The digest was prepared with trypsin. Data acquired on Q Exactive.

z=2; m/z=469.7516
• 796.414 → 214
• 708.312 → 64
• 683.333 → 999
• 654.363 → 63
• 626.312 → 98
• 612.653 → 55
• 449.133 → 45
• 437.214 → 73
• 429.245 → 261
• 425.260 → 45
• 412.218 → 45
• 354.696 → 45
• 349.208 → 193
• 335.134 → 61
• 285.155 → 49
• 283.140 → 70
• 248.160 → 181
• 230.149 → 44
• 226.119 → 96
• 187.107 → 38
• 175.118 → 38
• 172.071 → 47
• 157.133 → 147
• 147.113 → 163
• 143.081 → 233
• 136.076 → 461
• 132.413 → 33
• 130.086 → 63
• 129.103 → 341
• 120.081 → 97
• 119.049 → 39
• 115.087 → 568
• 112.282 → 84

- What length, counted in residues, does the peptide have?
  9 residues.

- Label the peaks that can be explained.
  {"y1": 147.11, "y2": 248.16, "y3": 349.21, "y5": 626.31, "y6": 683.33, "y7": 796.41, "b2": 143.08, "y1-18": 129.10, "y1-17": 130.09, "y2-18": 230.15, "a2": 115.09, "int. GN": 172.07, "int. IGN": 285.16, "int. GNY": 335.13, "immonium Y": 136.08}

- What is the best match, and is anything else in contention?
  AAIGNYTTK, 99%

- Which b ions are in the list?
  b2.